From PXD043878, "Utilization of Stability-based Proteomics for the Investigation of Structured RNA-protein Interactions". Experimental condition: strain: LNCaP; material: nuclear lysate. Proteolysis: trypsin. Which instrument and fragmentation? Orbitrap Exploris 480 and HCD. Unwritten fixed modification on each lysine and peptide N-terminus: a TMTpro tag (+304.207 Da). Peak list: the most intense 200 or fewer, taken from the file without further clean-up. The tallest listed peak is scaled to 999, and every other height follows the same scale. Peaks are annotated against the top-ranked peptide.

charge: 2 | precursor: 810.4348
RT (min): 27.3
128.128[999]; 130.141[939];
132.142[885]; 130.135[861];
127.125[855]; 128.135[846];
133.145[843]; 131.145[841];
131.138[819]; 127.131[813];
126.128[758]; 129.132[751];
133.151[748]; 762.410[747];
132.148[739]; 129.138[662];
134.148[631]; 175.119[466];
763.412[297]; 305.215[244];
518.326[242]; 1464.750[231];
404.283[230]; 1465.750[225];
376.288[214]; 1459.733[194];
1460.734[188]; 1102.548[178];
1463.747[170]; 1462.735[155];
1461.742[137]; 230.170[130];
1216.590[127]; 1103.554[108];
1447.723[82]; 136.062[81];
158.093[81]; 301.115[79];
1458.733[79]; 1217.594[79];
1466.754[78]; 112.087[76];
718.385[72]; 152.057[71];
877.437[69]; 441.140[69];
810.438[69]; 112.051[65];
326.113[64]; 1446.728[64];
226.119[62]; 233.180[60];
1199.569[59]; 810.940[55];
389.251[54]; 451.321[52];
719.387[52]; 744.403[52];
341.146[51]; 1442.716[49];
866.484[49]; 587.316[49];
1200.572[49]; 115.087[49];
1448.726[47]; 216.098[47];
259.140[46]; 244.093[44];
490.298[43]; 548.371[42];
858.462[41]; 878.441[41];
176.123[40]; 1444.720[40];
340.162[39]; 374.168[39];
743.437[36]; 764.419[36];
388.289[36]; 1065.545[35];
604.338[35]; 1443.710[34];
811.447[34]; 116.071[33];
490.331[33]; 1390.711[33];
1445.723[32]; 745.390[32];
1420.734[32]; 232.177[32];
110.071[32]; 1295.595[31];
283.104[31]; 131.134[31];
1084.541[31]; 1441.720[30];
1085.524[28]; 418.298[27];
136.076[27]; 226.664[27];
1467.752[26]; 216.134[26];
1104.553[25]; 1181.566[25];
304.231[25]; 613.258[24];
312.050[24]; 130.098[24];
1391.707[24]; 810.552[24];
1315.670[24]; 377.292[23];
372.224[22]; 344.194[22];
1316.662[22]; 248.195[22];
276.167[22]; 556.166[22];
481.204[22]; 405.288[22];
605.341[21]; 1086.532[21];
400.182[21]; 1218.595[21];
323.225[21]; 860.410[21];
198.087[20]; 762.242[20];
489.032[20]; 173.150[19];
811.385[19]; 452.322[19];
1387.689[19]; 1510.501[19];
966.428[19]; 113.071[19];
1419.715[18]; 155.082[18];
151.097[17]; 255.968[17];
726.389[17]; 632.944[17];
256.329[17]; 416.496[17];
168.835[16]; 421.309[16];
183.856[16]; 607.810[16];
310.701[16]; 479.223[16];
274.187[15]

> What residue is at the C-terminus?
Arginine, i.e. R.

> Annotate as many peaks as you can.
112.087 immonium R-NH3, 126.128 reporter, 127.125 reporter, 127.131 reporter, 128.128 reporter, 128.135 reporter, 129.132 reporter, 129.138 reporter, 130.135 reporter, 130.141 reporter, 131.134 reporter, 131.138 reporter, 131.145 reporter, 132.142 reporter, 132.148 reporter, 133.145 reporter, 133.151 reporter, 134.148 reporter, 158.093 y1-NH3, 175.119 y1, 176.123 y1 isotope, 198.087 internal TN-H2O, 216.098 internal TN, 226.119 internal PQ, 244.093 internal QD, 259.140 y2-NH3, 276.167 y2, 301.115 internal QDG, 305.215 cleaved tag, 340.162 internal NPQ, 341.146 internal PQD, 344.194 y6-H2O 2+, 372.224 y3-NH3, 374.168 internal GTNT, 376.288 a1, 377.292 a1 isotope, 389.251 y3, 404.283 b1, 405.288 b1 isotope, 490.298 y4, 490.331 a2, 518.326 b2, 587.316 y5-NH3, 604.338 y5, 605.341 y5 isotope, 613.258 internal PQDGTN, 743.437 b4, 744.403 y7-H2O, 745.390 y7-NH3, 762.410 y7, 763.412 y7 isotope, 764.419 y7 2nd isotope, 810.438 precursor 2+, 810.940 precursor 2+ isotope, 811.447 precursor 2+ 2nd isotope, 858.462 b5, 860.410 y8-NH3, 877.437 y8, 878.441 y8 isotope, 1084.541 y10-H2O, 1085.524 y10-NH3, 1086.532 y10-NH3 isotope, 1102.548 y10, 1103.554 y10 isotope, 1104.553 y10 2nd isotope, 1199.569 y11-NH3, 1200.572 y11-NH3 isotope, 1216.590 y11, 1217.594 y11 isotope, 1218.595 y11 2nd isotope

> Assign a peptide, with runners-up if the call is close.
VNPQDGTNTLTR
Certainty: confident

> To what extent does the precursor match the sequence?
The calculated m/z is 810.4372, so the error is -3.0 ppm.

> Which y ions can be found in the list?
y1, y2, y3, y4, y5, y7, y8, y10 and y11.

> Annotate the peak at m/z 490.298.
The signal at m/z 490.298 corresponds to y4, namely the last 4 residues (TLTR), charge 1+.